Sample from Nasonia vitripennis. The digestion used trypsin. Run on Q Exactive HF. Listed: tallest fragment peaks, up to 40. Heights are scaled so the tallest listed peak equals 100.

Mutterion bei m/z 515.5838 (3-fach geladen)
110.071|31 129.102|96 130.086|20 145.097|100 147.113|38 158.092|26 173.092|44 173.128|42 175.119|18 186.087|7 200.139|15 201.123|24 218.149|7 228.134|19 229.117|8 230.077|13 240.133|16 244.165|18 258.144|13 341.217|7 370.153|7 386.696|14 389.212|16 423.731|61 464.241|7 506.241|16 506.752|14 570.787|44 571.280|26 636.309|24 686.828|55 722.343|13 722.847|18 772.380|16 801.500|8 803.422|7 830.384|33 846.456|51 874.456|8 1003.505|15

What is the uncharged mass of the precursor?
By the relation M = (m/z − 1.00728) × 3, M is 1543.730 Da.

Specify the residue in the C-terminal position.
Lysine, i.e. K.

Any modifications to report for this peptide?
None.

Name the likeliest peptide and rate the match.
TATMHEDLEKNQK (almost certain, 99%)

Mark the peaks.
110.071 -> imm. H | 129.102 -> y1-18 | 130.086 -> y1-17 | 145.097 -> a2 | 147.113 -> y1 | 173.092 -> b2 | 201.123 -> internal DL-28 | 229.117 -> internal DL | 258.144 -> y2-17 | 370.153 -> internal TMH | 389.212 -> y3 | 570.787 -> y9^2 | 636.309 -> y10^2 | 686.828 -> y11^2 | 722.343 -> y12^2 | 722.847 -> y12^2 13C | 874.456 -> y7 | 1003.505 -> y8

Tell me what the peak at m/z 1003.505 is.
That's y8 at m/z 1003.505, in other words the last 8 residues (EDLEKNQK), charge 1+.

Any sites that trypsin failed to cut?
1 in total, after K10.